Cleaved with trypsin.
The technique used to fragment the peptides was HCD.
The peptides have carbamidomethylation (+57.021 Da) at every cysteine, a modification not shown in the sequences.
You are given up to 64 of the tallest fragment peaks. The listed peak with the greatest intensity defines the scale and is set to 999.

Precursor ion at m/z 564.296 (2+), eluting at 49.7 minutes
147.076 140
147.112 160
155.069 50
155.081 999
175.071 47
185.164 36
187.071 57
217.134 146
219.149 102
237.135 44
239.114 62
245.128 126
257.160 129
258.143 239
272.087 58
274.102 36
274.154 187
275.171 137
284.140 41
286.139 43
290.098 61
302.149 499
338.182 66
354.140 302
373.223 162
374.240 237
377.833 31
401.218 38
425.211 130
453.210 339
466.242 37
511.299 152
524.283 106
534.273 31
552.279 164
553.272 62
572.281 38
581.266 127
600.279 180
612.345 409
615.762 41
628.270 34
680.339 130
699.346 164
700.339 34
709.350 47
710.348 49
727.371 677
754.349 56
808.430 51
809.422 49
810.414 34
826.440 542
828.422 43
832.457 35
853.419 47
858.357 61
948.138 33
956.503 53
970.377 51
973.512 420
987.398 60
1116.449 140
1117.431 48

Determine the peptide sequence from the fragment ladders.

The neutral mass of the precursor (m/z 564.296, 2+) is 1126.577 Da.

From a start of water plus a proton (19.018), the y ions read from the C-terminal end:
y1 147.112: +128.094 = K
y2 275.171: +128.059 = Q
y3 374.240: +99.069 = V
y4 511.299: +137.059 = H
y5 612.345: +101.046 = T
y6 727.371: +115.026 = D
y7 826.440: +99.069 = V
y8 973.512: +147.072 = F
MH+ minus the last y ion: 154.07 = maybe G + P; order not shown

The b ions, taken from the N-terminus, build up from a proton (1.007):
b2 155.081: +154.074 = maybe G + P; order not shown
b3 302.149: +147.068 = F
b4 401.218: +99.069 = V
b? 754.349: +353.131 = a stretch that the mass alone does not identify
b? 853.419: +99.070 = V
End of the b ladder to MH+ - H2O: 256.16 = maybe K + Q; order not shown

The steps fix <154.074>FVDTHVQK, where a mass stands for residues that they leave open.

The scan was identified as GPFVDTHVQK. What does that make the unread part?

154.074 Da is GP, whose residues add up to 154.074.
Calculated mass 1126.577 Da; observed 1126.577 Da.

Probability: 0.99
Peaks accounted for: 155.08 = b2; 727.37 = y6; 826.44 = y7; 302.15 = b3; 973.51 = y8; 612.35 = y5; 453.21 = int VDTH; 354.14 = int DTH; 258.14 = y2-17; 374.24 = y3; 274.15 = a3; 373.22 = a4; 147.11 = y1; 511.30 = y4; 217.13 = int PF-28; 275.17 = y2; 257.16 = y2-18; 245.13 = int PF; 338.18 = int THV; 239.11 = int TH; 754.35 = b7; 808.43 = y7-18; 710.35 = y6-17; 853.42 = b8; 237.14 = int HV; 284.14 = b3-18; 401.22 = b4; 466.24 = int THVQ